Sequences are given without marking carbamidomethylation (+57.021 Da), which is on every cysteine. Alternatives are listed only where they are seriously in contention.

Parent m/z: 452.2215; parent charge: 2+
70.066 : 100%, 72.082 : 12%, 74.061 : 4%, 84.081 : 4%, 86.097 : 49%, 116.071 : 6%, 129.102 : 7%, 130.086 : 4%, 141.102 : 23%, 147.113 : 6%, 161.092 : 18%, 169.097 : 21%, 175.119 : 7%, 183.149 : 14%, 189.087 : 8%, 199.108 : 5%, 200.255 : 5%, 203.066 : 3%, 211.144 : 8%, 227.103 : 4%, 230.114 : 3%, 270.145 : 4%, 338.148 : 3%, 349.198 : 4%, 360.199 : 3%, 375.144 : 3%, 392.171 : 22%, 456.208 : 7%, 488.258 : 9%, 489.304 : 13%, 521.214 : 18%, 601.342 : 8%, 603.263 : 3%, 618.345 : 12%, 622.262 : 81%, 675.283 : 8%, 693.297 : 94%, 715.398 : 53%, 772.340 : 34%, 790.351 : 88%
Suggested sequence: LPATEGCR (0.99)
PTMs: only the fixed ones; Error: +0.5 ppm; Intensity explained: 76%; Bond coverage: 6 of 7; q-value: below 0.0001; Observed mass: 902.428 Da
Fragment annotation: 70.066 is imm P | 693.297 is y6 | 790.351 is y7 | 622.262 is y5 | 86.097 is imm L/I | 772.340 is y7-H2O | 141.102 is PA-CO internal | 392.171 is y3 | 169.097 is PA internal | 521.214 is y4 | 183.149 is a2 | 675.283 is y6-H2O | 211.144 is b2 | 175.119 is y1 | 456.208 is PATEG internal | 270.145 is PAT internal | 74.061 is imm T | 375.144 is y3-NH3 | 338.148 is y6-H2O^2

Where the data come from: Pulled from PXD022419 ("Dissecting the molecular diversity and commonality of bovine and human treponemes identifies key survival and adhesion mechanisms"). Protein cleavage by trypsin. Tandem mass spectra were obtained on Q Exactive.